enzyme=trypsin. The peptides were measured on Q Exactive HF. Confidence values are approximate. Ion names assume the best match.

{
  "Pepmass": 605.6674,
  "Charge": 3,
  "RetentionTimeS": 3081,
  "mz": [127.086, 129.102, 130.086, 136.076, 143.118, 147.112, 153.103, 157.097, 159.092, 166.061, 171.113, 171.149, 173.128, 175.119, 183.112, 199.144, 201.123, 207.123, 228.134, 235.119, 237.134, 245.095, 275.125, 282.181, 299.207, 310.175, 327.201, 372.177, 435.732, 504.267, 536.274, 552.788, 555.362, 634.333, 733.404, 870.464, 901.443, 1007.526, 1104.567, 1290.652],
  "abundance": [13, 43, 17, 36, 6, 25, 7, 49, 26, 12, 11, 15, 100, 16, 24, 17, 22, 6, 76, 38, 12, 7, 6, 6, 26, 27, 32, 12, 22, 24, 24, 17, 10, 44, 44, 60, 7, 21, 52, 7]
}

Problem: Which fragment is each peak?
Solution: a2 (129.102), int AV-CO (143.118), b2 (157.097), imm(W) (159.092), int AV (171.113), int VV-CO (171.149), y1 (175.119), int VV (199.144), int PH-CO (207.123), b3 (228.134), int PH (235.119), int HV (237.134), int HH (275.125), a4 (299.207), b4 (327.201), int PHH (372.177), y8^2 (435.732), y9^2 (504.267), y10^2 (552.788), y6 (634.333), y7 (733.404), y8 (870.464), y9 (1007.526), y10 (1104.567), y11 (1290.652)

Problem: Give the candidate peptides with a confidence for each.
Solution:
#1 VGAVVVWPHHVGMITGR [confident, 99%]

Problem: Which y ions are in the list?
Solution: y1, y6, y7, y8, y9, y10 and y11.

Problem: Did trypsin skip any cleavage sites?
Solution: The peptide contains none.